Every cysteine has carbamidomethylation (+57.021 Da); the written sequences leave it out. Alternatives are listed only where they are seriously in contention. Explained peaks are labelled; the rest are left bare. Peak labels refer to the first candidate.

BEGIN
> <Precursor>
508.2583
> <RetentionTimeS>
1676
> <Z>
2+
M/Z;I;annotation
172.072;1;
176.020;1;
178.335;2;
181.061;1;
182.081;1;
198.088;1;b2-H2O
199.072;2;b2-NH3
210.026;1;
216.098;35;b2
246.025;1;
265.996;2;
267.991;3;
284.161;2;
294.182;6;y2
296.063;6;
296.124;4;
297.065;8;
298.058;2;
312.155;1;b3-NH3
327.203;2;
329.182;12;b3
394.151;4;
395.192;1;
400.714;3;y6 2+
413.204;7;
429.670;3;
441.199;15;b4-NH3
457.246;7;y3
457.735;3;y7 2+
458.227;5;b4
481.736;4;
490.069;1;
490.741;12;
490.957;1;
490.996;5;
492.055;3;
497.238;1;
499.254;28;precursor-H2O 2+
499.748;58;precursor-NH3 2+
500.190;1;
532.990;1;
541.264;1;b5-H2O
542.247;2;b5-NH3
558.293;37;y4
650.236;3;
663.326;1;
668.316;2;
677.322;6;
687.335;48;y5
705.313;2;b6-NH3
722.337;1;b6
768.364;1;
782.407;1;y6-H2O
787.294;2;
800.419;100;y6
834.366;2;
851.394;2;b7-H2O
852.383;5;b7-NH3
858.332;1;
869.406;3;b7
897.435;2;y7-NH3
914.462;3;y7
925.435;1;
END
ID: TNLETYFK
Estimated confidence: very strong
PTMs: none; Precursor error: -0.2 ppm; Share of listed intensity explained: 79%; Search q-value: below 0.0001; Residues whose order the peaks leave open: none

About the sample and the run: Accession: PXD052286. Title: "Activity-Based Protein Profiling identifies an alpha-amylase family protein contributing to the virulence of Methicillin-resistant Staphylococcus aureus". Sample species: Staphylococcus aureus. Sample details: strain: USA300 JE2; material: cells; medium: tryptic soy agar with 100 mM MgCl2; time: 24 h growth; extract: streptavidin enrichment of probe-labelled proteins. The proteins had been digested by trypsin. Spectra were recorded on LTQ Orbitrap using CID fragmentation.